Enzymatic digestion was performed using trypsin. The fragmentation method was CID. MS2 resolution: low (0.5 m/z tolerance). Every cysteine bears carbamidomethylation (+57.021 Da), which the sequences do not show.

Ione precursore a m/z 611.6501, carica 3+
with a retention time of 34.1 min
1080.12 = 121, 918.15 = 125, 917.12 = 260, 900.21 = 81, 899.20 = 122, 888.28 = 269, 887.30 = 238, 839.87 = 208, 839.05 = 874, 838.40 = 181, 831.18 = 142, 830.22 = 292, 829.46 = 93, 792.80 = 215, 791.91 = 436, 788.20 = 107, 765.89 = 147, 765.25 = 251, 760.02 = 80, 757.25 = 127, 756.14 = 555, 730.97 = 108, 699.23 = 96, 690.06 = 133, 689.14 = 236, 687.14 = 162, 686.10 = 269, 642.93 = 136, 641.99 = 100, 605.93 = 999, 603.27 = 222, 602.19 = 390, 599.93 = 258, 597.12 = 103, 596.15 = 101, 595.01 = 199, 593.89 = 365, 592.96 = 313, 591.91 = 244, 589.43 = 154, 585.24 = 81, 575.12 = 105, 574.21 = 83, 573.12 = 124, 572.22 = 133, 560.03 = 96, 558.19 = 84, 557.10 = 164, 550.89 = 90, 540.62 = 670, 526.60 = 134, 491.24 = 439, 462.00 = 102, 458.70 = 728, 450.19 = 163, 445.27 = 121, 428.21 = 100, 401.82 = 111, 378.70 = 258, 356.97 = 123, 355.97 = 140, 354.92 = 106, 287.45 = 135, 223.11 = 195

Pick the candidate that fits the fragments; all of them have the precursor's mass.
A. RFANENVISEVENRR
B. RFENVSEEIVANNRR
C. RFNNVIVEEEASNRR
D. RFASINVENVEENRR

Selected: D, RFASINVENVEENRR.

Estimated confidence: high, 99%
Fragment annotation: 401.82 y6^2, 428.21 y3-17, 445.27 y3, 458.70 y7^2, 605.93 p-18^3, 765.25 y13^2, 830.22 b14^2 or y14-18^2, 839.05 y14^2